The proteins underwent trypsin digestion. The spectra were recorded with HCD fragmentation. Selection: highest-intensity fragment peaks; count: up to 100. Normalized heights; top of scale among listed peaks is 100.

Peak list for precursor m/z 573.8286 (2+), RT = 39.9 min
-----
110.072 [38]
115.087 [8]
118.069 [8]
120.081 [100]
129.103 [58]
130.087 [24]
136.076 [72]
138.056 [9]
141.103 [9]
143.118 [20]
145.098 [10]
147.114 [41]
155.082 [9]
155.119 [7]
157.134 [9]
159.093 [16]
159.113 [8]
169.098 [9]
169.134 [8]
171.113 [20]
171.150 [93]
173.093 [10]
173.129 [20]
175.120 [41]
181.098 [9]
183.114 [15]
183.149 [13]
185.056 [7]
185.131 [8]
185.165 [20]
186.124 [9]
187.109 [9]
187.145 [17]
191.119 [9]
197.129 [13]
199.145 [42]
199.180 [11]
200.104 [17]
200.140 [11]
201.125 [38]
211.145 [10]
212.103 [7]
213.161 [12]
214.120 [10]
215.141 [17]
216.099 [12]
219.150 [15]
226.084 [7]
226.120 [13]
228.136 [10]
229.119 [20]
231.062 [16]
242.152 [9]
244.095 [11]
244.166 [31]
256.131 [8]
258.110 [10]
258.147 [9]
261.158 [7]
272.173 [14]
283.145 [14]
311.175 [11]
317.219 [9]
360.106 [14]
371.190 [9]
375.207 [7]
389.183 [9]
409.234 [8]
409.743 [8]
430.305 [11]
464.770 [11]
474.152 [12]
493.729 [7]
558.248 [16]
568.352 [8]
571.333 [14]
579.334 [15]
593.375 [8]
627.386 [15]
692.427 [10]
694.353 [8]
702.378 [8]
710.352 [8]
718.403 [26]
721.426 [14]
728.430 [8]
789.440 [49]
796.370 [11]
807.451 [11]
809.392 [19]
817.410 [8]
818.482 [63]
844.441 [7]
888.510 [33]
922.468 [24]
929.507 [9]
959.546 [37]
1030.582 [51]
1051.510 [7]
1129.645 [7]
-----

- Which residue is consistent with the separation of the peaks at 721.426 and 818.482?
  The gap equals 97.056 and corresponds to proline (P), which has a residue mass of 97.053.

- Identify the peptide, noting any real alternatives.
  LSQPGAYLGLK
Conf.: secure

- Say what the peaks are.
  - 136.076: immonium Y
- 818.482: y8
- 129.103: y1-H2O
- 147.114: y1
- 201.125: b2
- 130.087: y1-NH3
- 173.129: a2
- 183.114: b2-H2O
- 721.426: y7
- 311.175: b3-H2O
- 430.305: y4
- 317.219: y3
- 929.507: y9-NH3
- 409.743: y8++
- 593.375: y5
Probably mixed in: VVLTSSVAAVAFNGKPR, 3+, precursor 572.66. Ions: y1 175.120, b2 199.145, y2 272.173, y5 571.333, y6 718.403, y7 789.440, y8 888.510, y9 959.546, y10 1030.582